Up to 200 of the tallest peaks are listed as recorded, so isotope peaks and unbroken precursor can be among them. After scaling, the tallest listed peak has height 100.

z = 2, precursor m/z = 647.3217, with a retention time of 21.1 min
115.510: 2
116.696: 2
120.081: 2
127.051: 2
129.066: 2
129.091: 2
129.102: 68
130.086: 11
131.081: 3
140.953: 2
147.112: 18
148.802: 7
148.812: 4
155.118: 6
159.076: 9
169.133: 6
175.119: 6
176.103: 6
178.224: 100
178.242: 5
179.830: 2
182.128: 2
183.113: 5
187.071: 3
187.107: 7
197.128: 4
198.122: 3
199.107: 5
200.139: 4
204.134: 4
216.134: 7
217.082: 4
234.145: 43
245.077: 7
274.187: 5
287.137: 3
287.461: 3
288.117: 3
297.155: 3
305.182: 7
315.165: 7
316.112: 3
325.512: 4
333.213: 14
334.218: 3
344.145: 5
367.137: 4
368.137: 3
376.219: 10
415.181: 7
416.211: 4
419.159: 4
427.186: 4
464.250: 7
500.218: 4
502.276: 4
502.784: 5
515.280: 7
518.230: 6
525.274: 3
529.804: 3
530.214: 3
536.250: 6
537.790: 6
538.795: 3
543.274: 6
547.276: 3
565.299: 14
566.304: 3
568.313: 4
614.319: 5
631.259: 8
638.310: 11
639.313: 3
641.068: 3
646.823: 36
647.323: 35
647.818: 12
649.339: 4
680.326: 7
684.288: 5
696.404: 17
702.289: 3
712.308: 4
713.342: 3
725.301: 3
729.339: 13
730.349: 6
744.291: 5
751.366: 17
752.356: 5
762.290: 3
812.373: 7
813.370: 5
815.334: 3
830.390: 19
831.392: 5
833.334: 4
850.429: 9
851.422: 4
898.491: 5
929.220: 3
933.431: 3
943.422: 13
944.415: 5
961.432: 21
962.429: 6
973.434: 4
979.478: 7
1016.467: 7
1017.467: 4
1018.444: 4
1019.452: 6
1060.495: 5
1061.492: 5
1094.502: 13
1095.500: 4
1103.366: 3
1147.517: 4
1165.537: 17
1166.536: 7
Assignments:
* 129.102 = y1-H2O
* 130.086 = y1-NH3
* 147.112 = y1
* 159.076 = AD-CO internal
* 182.128 = b2-H2O
* 183.113 = b2-NH3
* 187.071 = AD internal
* 187.107 = VS internal
* 200.139 = b2
* 216.134 = y2-H2O
* 217.082 = DT internal
* 234.145 = y2
* 245.077 = DE internal
* 288.117 = ADT internal
* 297.155 = b3-H2O
* 315.165 = b3
* 316.112 = ADE internal
* 333.213 = y3
* 334.218 = y3 M+1
* 344.145 = DEV internal
* 415.181 = ADEV internal
* 419.159 = ADTM internal
* 427.186 = b4-NH3
* 464.250 = y4
* 515.280 = a5
* 543.274 = b5
* 565.299 = y5
* 566.304 = y5 M+1
* 614.319 = b6
* 638.310 = prec-H2O²⁺
* 647.323 = prec²⁺
* 680.326 = y6
* 712.308 = b7-NH3
* 729.339 = b7
* 730.349 = b7 M+1
* 751.366 = y7
* 812.373 = b8-H2O
* 813.370 = b8-H2O M+1
* 830.390 = b8
* 831.392 = b8 M+1
* 850.429 = y8
* 933.431 = a9
* 943.422 = b9-H2O
* 961.432 = b9
* 962.429 = b9 M+1
* 979.478 = y9
* 1060.495 = b10
* 1061.492 = b10 M+1
* 1094.502 = y10
* 1095.500 = y10 M+1
* 1147.517 = b11
* 1165.537 = y11
* 1166.536 = y11 M+1
Candidates:
- KADEVADTMVSK: near certain
Modifications: none
Molecular formula: C53H92N14O21S
Observed mass: 1292.629 Da
Residues the ladder does not order: none

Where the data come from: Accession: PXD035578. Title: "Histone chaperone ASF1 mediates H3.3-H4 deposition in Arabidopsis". Organism: Arabidopsis thaliana. Recorded for this sample: strain: Col-0; method: IP-MS, 140 min gradient, Orbitrap. Protease used: trypsin. Precursors were fragmented using HCD.